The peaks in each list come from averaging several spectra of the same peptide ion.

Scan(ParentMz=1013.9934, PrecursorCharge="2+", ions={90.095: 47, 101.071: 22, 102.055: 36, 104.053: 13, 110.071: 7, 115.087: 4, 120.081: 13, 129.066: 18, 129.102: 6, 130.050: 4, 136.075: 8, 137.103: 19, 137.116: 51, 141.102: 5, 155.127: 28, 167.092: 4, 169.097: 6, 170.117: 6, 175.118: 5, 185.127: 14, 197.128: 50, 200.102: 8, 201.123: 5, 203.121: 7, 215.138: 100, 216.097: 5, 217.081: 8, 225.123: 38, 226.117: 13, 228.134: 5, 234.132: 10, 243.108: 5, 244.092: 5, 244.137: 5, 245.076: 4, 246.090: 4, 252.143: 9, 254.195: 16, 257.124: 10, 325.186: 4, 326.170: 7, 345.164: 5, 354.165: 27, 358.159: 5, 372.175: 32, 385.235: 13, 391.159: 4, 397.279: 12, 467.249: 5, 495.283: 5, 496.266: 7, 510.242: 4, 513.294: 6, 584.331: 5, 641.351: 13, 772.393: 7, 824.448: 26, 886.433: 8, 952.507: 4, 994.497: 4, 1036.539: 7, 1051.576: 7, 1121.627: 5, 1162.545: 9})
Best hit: EIELEDK[+8.0142]FENMGAQMVK[+8.0142] (confidence 0.99)
Modifications: a heavy SILAC label on K7 and a heavy SILAC label on K17
Monoisotopic mass: 2025.9722 Da
Bonds covered: 10 of 16
Protein: Chaperonin GroEL (groEL, P0A6F5)
Organism: Escherichia coli
Fragment assignments: 101.071 [imm(Q)]; 102.055 [a1]; 104.053 [imm(M)]; 120.081 [imm(F)]; 129.066 [internal GA]; 137.116 [y1-H2O]; 155.127 [y1]; 200.102 [internal AQ]; 215.138 [a2]; 216.097 [internal EN-CO]; 217.081 [internal ED-CO]; 225.123 [b2-H2O]; 244.092 [internal EN]; 245.076 [internal ED]; 246.090 [internal NM]; 252.143 [internal DK[+8.0142]]; 254.195 [y2]; 257.124 [internal GAQ]; 354.165 [b3-H2O]; 358.159 [internal LED]; 372.175 [b3]; 385.235 [y3]; 391.159 [internal FEN]; 467.249 [b4-H2O]; 495.283 [y4-H2O]; 496.266 [y4-NH3]; 513.294 [y4]; 584.331 [y5]; 641.351 [y6]; 772.393 [y7]; 886.433 [y8]; 994.497 [b8-H2O]; 1162.545 [y10]

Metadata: The analysed material came from Escherichia coli. Precursors were fragmented using HCD.